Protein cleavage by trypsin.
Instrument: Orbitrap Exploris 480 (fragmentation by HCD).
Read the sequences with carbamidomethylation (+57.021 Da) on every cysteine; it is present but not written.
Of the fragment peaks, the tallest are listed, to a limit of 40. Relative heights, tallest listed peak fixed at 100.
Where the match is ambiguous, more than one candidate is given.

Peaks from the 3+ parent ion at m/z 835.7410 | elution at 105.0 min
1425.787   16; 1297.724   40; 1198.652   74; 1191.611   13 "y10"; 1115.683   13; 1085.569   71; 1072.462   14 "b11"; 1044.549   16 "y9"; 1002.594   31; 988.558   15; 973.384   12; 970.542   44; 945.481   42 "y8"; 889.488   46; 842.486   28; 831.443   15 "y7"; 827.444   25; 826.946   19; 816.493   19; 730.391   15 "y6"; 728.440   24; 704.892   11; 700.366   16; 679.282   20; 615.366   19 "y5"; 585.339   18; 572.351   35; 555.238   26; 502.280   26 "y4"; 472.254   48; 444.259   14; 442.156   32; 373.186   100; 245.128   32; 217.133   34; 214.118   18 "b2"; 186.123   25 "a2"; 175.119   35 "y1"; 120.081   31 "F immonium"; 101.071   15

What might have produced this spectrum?
NVNSDGSNNAVIEFVNTDLPVMR (prob. 99%)

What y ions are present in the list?
y1, y4, y5, y6, y7, y8, y9 and y10.

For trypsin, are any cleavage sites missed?
No.